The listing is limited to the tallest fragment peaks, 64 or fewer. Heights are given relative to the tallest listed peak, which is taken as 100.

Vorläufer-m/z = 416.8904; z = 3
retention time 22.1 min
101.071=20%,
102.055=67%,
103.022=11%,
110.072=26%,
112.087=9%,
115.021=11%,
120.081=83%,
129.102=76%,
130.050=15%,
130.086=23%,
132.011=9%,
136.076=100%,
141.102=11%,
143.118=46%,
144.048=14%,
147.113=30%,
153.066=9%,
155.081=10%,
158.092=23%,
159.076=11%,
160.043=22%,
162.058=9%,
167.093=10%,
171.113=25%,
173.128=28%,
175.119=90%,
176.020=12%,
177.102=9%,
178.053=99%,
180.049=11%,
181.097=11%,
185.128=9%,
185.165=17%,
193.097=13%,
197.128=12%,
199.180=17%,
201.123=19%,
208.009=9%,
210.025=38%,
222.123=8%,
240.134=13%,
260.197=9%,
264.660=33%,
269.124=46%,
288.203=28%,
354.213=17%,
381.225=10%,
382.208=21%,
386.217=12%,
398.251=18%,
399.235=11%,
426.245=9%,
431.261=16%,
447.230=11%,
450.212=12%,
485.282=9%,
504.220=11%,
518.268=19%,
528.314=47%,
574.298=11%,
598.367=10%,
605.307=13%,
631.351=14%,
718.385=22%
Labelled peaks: y1 = 147.113, y2 = 260.197, y4 = 431.261, y5 = 528.314, y5++ = 264.660, y1-H2O = 129.102, y1-NH3 = 130.086, b2-NH3 = 240.134, b2-H2O++ = 120.081, b3-H2O = 386.217, b5-H2O = 574.298, imm(Q) = 101.071, imm(E) = 102.055
Shortlist:
  KQFSTEPGNLK, probability 90%
Elemental formula: C55H89N15O18; Monoisotopic mass: 1247.6510 Da; Matched intensity: 29%; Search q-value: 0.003; From protein: Large ribosomal subunit protein eL28 (BOX15_Mlig017654g1, A0A267FQU9); Protein positions: 26-36; Residues the ladder does not order: K1-E6, G8-N9

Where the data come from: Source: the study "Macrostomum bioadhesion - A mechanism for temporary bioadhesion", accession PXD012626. Sampled organism(s): Macrostomum lignano. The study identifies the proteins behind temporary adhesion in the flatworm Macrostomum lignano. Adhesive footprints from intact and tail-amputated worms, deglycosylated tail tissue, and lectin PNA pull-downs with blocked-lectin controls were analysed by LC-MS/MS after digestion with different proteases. Sample details: strain: DV1; material: adhesive footprints. Proteins were digested with trypsin. Mass spectrometer: Q Exactive. Fragmentation method: HCD.